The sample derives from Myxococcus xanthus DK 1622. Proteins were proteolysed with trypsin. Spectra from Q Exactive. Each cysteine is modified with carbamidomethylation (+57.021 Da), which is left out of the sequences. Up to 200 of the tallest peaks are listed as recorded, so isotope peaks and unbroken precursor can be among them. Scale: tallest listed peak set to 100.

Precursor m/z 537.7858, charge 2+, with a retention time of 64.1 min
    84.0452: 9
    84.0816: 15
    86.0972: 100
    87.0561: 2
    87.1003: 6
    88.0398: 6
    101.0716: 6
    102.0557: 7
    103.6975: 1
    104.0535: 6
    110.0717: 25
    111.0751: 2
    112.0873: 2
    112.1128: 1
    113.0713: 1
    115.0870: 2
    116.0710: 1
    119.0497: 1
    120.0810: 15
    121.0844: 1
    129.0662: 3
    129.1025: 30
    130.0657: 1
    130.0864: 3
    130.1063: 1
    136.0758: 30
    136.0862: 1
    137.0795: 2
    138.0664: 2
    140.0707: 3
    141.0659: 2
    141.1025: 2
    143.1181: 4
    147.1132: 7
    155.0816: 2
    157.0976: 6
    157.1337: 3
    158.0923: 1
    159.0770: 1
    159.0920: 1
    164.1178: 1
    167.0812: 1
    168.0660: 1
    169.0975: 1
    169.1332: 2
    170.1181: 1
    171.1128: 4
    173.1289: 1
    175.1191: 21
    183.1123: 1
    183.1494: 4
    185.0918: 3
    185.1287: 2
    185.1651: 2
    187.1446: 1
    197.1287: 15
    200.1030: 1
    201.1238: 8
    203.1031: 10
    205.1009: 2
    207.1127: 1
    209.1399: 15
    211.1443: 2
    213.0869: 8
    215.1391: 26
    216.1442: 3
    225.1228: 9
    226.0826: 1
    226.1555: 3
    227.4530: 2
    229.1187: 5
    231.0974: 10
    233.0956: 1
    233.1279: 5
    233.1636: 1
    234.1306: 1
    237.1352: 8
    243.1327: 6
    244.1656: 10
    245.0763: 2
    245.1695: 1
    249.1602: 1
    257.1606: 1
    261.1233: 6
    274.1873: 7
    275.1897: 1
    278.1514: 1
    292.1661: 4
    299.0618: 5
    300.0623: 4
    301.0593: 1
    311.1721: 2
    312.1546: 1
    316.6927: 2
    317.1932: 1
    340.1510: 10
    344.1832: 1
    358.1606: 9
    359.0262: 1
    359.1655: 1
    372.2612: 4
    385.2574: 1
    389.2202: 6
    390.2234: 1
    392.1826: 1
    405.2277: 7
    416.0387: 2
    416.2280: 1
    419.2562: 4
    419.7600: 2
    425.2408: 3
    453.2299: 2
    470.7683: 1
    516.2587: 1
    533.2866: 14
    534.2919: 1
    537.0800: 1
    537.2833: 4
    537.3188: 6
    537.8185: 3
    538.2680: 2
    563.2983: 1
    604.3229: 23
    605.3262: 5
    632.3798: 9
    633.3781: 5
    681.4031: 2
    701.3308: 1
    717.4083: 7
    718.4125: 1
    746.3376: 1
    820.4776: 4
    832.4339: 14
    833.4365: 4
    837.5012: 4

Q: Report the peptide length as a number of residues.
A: Number of residues: 9.

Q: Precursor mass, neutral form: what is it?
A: It comes to 1073.557 Da, via (m/z − 1.00728) × 2.

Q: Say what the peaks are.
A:
mz,ion
175.12,y1
274.19,y2
405.23,y3
533.29,y4
604.32,y5
717.41,y6
832.43,y7
243.13,b2
358.16,b3
158.09,y1-NH3
257.16,y2-NH3
516.26,y4-NH3
225.12,b2-H2O
340.15,b3-H2O
453.23,b4-H2O
102.06,a1
215.14,a2
157.13,int(LA-CO)
185.13,int(LA)
200.10,int(AQ)
201.12,int(LD-CO)
229.12,int(LD)
84.05,imm. E-H2O
86.10,imm. L/I
88.04,imm. D
101.07,imm. Q
104.05,imm. M
112.09,imm. R-NH3
87.10,imm. L/I isotope
216.14,a2 isotope
275.19,y2 isotope
359.17,b3 isotope
534.29,y4 isotope
605.33,y5 isotope
718.41,y6 isotope
833.44,y7 isotope

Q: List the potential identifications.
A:
1) ELDLAQMVR (very strong)
Likely interfering peptide: TELEDLYLPYKPK [z=3] - y1 147.11, b2 231.10, y2 244.17, b3 344.18, y3 372.26, y5 632.38, b6 701.33